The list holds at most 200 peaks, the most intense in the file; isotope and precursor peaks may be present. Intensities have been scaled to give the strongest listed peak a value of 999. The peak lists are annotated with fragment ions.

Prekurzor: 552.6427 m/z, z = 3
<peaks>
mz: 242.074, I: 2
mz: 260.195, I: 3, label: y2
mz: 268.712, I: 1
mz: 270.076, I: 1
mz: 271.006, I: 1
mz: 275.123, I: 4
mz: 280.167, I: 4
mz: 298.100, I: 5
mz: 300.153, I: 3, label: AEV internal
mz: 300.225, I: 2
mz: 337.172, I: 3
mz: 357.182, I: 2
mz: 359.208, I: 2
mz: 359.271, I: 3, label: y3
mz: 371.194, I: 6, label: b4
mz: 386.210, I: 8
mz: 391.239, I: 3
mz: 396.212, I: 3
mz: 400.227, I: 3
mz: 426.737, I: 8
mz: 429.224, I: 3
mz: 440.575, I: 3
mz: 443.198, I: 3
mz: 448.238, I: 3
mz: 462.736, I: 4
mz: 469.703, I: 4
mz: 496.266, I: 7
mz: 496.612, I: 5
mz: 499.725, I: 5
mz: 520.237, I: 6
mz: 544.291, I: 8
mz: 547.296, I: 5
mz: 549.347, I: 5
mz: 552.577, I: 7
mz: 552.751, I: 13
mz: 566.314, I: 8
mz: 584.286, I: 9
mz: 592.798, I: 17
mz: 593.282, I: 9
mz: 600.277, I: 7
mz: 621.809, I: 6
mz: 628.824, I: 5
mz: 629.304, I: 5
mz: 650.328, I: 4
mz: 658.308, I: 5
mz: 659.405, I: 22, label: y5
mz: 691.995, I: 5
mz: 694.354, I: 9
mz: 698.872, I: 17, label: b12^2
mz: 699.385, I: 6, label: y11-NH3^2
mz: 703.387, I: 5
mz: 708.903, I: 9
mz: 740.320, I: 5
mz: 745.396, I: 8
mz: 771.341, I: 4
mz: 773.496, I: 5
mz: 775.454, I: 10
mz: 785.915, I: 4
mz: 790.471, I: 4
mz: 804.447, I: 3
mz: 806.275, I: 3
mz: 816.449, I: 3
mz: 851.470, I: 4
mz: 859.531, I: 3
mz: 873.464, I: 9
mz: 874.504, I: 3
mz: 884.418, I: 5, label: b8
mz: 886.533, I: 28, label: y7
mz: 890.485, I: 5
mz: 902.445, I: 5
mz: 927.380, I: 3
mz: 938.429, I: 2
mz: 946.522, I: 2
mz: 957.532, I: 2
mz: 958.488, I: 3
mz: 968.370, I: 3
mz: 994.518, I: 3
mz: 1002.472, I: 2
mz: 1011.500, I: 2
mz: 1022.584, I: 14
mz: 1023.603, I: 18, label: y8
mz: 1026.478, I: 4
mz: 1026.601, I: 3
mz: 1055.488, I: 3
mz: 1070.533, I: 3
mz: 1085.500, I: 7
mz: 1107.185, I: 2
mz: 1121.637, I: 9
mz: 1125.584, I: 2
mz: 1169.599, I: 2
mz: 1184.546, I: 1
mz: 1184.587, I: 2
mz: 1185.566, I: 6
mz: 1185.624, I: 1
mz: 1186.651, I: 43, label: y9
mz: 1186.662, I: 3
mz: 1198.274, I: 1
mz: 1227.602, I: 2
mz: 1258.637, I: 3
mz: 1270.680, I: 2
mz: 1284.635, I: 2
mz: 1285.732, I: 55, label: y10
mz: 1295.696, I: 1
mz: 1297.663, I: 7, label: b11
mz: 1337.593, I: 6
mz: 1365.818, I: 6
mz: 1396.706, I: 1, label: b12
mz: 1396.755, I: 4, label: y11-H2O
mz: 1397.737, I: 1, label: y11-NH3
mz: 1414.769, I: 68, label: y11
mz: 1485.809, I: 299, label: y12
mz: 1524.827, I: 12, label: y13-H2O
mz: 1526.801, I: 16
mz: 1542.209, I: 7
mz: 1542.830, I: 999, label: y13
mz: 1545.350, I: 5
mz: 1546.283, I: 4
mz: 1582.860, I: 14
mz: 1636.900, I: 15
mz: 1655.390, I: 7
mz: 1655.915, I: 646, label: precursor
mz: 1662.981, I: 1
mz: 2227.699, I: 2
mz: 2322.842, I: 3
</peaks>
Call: IGAEVYHNLK(cm)NVIK
Confidence in the match: likely, 70%
Measured neutral mass: 1654.906 Da

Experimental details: The sample was sourced from Mus musculus. Conditions of this sample: material: kidney. Protein digestion was performed with trypsin. Instrument of acquisition: timsTOF Pro. Note that fragments of known charge are reported as if singly charged.